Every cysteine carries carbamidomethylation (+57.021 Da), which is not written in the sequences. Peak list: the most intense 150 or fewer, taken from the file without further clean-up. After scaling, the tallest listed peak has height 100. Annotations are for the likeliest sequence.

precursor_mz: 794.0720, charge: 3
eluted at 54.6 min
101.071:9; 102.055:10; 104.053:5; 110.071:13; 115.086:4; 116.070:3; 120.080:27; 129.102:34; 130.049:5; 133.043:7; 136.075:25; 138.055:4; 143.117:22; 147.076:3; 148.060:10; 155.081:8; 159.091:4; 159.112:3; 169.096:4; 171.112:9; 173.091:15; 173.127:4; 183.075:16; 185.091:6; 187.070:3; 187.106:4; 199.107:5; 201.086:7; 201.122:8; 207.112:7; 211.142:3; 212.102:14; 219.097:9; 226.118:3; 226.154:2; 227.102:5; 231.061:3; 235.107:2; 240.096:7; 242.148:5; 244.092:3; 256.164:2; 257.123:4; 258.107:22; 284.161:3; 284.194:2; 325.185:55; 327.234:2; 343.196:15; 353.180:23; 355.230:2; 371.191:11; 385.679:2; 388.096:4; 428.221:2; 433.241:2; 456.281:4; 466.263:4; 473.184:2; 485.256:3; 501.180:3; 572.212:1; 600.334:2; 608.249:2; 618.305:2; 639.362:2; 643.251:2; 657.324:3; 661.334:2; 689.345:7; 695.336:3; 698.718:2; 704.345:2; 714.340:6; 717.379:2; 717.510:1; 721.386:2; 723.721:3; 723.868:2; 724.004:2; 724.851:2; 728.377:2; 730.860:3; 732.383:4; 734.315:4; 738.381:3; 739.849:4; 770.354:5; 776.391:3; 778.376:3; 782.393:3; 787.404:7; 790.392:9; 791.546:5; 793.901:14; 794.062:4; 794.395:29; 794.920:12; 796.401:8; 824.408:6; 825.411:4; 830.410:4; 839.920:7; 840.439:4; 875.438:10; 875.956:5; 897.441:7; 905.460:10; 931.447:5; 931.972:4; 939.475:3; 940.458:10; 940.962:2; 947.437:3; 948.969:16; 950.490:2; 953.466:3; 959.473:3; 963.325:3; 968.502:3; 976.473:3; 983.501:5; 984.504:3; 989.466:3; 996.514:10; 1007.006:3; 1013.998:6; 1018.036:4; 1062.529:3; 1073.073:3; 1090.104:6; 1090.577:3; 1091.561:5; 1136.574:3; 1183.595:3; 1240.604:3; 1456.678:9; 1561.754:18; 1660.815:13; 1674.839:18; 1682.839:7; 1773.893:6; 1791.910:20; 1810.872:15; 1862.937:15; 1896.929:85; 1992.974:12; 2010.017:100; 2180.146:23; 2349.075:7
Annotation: [(2010.02, "y18+"), (1896.93, "y17+"), (2180.15, "y20+"), (353.18, "b4-H2O+"), (143.12, "GI-CO internal"), (258.11, "b3+"), (1791.91, "y16-H2O+"), (948.97, "y17++"), (183.08, "b2-H2O+"), (343.20, "a4+"), (173.09, "a2+"), (110.07, "imm. H"), (1992.97, "y18-NH3+"), (371.19, "b4+"), (102.06, "a1+"), (905.46, "y16++"), (940.46, "y17-NH3++"), (148.06, "y1+"), (996.51, "y18-H2O++"), (171.11, "GI internal"), (219.10, "y2+"), (101.07, "imm. Q"), (201.12, "LS internal"), (201.09, "b2+"), (240.10, "b3-H2O+"), (714.34, "y7+"), (242.15, "LQ internal"), (130.05, "y1-H2O+"), (466.26, "b5-H2O+"), (173.13, "LS-CO internal"), (257.12, "AQG internal"), (1090.58, "y20++"), (657.32, "y6+"), (940.96, "y17-NH3++ 13C"), (355.23, "AGIL internal"), (284.19, "GIL internal")]
Call: EAGILSQEELQRLAQGHTTVAE
Chance of being right: 0.90
Mods: none
Monoisotopic mass: 2379.2030 Da
Mass error: -3.7 ppm
Bonds covered: 9 of 21
Protein match: Plectin (Plec, Q9QXS1)
Location: 2804-2825

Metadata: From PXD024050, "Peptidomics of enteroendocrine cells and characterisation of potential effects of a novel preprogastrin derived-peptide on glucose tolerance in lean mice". The sample under study is from Mus musculus. Protease: none. Acquired on Q Exactive.